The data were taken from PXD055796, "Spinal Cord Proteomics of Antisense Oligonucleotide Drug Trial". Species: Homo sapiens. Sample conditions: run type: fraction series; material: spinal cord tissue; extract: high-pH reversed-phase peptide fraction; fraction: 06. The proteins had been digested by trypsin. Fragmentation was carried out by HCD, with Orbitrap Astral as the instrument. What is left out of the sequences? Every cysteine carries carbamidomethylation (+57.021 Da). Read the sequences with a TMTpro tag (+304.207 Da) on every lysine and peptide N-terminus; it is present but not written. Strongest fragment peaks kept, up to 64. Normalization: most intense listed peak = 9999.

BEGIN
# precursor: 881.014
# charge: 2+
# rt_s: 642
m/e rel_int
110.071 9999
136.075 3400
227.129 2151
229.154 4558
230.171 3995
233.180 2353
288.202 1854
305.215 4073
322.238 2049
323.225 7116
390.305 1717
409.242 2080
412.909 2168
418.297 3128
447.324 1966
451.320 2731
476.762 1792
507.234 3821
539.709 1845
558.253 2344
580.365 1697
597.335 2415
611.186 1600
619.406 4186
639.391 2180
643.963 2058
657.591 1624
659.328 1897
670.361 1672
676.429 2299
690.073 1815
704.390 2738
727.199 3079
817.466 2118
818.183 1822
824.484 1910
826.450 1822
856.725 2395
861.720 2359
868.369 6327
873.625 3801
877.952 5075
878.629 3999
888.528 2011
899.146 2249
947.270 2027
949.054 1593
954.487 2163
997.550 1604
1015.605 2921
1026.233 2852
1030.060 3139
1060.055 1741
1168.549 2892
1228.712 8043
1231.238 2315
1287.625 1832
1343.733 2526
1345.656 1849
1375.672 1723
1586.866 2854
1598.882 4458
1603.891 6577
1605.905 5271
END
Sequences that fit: {"IDGNLVVRPYTPI": "high, 98%"}
Molecular formula: C75[13C]7H134N18[15N]2O22 | Matched intensity: 19% | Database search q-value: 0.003 | From protein: NADH-cytochrome b5 reductase 3 (CYB5R3, P00387) | Residues: 85-97 | Taxon: Homo sapiens | Precursor neutral mass: 1760.013 Da | Cleavage: one end was not made by the enzyme | Stretches of unproven order: G3-N4, R8-T11, P12-I13
Annotation: {"1228.712": "y11", "229.154": "y2", "305.215": "intact tag", "136.075": "imm. Y", "418.297": "b1", "1015.605": "b7", "704.390": "b4", "1343.733": "y12", "817.466": "b5", "390.305": "a1"}